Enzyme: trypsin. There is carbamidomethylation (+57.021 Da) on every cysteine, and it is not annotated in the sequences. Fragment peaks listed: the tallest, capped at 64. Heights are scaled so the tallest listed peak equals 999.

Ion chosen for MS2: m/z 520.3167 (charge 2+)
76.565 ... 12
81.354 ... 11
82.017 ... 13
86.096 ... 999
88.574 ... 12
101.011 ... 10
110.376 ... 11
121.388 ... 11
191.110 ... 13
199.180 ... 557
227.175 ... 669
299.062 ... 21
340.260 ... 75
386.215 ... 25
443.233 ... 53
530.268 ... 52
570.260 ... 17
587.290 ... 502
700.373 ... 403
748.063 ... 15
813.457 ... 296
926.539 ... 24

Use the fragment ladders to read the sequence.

With a charge of 2+, the precursor at m/z 520.3167 amounts to 1038.619 Da as a neutral molecule.

y series, read from the C-terminus, beginning at water plus a proton (19.018):
y 386.215: +367.197 = unidentified residues
y 443.233: +57.018 = G
y 530.268: +87.035 = S
y 587.290: +57.022 = G
y 700.373: +113.083 = L/I
y 813.457: +113.084 = L/I
y 926.539: +113.082 = L/I
Delta (MH+ - last y): 113.09 = L/I

For the b series, read from the N-terminus and start from a proton (1.007):
b2 227.175: +226.168 = tentatively L/I + L/I
b3 340.260: +113.085 = L/I

These steps get as far as LLLLGSG<367.197>, leaving the gaps open. Read L as L or I.

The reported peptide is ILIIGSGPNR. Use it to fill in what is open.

367.197 = PNR (calculated 367.197)
Peptide mass: 1038.619 Da (calculated).

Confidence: 0.99
Ion assignments:
mz,ion
386.215,y3
443.233,y4
530.268,y5
587.290,y6
700.373,y7
813.457,y8
926.539,y9
227.175,b2
340.260,b3
570.260,y6-NH3
199.180,a2
86.096,immonium L/I